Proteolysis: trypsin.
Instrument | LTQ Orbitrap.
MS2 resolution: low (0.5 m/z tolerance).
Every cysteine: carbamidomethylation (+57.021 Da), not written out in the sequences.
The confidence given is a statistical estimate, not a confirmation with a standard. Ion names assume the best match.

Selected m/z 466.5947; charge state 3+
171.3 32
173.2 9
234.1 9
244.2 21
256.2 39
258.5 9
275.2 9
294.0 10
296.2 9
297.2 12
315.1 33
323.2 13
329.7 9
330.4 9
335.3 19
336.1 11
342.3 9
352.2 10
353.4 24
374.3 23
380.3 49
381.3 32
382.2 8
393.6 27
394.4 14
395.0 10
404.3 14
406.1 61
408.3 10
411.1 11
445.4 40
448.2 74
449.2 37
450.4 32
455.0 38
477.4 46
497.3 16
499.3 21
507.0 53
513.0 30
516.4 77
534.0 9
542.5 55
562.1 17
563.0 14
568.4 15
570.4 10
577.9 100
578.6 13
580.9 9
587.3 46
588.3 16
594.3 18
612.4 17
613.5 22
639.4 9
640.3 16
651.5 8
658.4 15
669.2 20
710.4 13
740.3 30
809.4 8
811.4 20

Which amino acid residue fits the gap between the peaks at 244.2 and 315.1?
Gap: 70.9 | Match: alanine (A) | Residue mass: 71.0

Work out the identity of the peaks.
244.2 is b3 | 275.2 is y2 | 315.1 is b4 | 335.3 is b8^2 | 374.3 is y3 | 406.1 is b10^2 | 445.4 is y4 | 477.4 is b12^2 | 499.3 is b6 | 507.0 is y11^2 | 513.0 is b13^2 | 516.4 is y5 | 542.5 is y12^2 | 577.9 is y13^2 | 587.3 is y6 | 588.3 is y6 iso1 | 612.4 is b7 | 613.5 is y14^2 | 658.4 is y7 | 811.4 is b10

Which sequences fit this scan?
DGAAALLGAAAAAVQK
Conf.: confident

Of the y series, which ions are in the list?
y2, y3, y4, y5, y6, y7, y11, y12, y13 and y14.

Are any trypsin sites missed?
Count: 0.